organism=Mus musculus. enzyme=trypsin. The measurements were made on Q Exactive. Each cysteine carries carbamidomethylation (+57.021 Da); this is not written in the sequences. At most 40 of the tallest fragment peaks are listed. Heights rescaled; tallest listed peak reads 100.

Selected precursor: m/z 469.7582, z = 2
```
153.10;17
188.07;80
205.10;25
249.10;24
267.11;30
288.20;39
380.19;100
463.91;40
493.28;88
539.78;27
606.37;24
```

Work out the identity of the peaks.
y1: 205.10
b2: 267.11
b3: 380.19
b4: 493.28
b5: 606.37
b2-H2O: 249.10

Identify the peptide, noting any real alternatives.
EHIIIQW
Confidence in the match: near certain, 99%

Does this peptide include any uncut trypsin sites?
None.